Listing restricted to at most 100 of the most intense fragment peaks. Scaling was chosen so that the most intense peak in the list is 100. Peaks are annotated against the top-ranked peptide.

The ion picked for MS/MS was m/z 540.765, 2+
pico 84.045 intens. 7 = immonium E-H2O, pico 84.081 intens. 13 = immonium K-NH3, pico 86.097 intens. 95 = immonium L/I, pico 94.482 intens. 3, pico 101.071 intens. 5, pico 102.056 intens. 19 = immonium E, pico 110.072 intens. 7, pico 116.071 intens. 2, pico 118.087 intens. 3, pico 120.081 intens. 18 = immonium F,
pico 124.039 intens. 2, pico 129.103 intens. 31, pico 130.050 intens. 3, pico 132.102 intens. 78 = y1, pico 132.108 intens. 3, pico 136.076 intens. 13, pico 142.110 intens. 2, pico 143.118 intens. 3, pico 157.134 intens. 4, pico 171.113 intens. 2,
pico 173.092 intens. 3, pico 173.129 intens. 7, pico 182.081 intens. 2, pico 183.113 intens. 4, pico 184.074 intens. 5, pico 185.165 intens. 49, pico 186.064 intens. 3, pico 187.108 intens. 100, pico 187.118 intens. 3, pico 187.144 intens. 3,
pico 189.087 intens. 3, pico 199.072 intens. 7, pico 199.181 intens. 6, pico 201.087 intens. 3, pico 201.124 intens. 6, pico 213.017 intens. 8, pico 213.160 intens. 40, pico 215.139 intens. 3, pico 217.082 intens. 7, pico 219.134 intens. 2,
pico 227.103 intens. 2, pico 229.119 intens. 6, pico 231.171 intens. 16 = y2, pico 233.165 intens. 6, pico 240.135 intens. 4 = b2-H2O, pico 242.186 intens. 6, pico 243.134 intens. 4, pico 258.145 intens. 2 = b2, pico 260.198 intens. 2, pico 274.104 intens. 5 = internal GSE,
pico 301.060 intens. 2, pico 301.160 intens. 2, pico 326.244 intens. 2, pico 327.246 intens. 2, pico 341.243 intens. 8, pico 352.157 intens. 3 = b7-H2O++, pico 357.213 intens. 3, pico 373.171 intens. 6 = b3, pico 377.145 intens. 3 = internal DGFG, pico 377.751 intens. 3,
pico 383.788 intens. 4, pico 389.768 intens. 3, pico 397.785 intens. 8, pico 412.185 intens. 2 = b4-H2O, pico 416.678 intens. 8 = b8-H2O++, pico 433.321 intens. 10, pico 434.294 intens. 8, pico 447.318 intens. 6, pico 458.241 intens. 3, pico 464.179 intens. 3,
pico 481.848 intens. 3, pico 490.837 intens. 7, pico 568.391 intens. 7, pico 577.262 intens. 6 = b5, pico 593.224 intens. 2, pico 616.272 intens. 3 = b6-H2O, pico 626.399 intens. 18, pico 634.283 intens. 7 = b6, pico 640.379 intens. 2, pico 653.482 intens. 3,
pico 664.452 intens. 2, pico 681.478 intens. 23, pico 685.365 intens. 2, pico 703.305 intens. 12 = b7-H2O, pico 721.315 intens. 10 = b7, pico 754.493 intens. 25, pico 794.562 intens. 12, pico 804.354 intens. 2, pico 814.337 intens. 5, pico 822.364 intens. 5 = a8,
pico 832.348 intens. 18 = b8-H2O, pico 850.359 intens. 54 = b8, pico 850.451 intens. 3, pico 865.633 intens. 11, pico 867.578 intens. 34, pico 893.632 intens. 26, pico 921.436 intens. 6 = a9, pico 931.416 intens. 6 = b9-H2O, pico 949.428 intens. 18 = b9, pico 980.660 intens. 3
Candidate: KEDGFGSEVI - 0.99
Formula: C47H73N11O18
Intensity explained: 40%
Cleavages seen: 7 of 9
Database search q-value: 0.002
Protein match: Zinc finger protein 711 (ZNF711, Q9Y462)
Residues: 235-244
Measured neutral mass: 1079.515 Da
Likely interfering peptide: VLLKARLVPA [z=2] - y2 (187.11) | b2 (213.16) | b3 (326.24) | y6 (626.40) | b6 (681.48) | y7 (754.49) | b7 (794.56) | y8 (867.58) | b8 (893.63) | y9 (980.66)

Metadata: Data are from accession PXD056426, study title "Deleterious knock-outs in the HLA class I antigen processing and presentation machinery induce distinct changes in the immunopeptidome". Sample: Homo sapiens. Conditions of this sample: strain: HAP1; material: cultured cells; extract: HLA class I immunopeptides (W6/32 immunoprecipitation). Protease: none. The mass spectrometer used was Q Exactive HF, with HCD as the fragmentation method.